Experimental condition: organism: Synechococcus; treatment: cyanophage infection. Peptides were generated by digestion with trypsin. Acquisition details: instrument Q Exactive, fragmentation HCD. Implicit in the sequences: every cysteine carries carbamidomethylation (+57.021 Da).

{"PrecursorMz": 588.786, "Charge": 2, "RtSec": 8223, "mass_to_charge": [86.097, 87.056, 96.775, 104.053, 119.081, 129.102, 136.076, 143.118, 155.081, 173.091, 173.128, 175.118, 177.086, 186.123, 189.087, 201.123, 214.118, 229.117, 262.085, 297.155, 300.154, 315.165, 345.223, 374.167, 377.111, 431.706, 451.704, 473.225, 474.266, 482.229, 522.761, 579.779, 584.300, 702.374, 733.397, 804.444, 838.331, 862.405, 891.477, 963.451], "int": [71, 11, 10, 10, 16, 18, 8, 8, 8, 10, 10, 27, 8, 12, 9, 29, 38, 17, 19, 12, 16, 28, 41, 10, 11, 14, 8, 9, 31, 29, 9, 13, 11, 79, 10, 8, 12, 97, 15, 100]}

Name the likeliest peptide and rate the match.
GGVTCDLEGLR
Chance of being right: 0.99

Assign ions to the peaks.
y8+: 963.451
y7+: 862.405
y6+: 702.374
imm L/I: 86.097
y3+: 345.223
b3+: 214.118
y4+: 474.266
int. VT: 201.123
y8++: 482.229
b4+: 315.165
y1+: 175.118
int. TC: 262.085
int. DL: 229.117
int. LEG: 300.154
y7++: 431.706
prec-H2O++: 579.779
b4-H2O+: 297.155
a3+: 186.123
int. TCD: 377.111
a2+: 87.056
int. VT-CO: 173.128
y9-H2O++: 522.761
y8-H2O++: 473.225

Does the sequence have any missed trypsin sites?
No.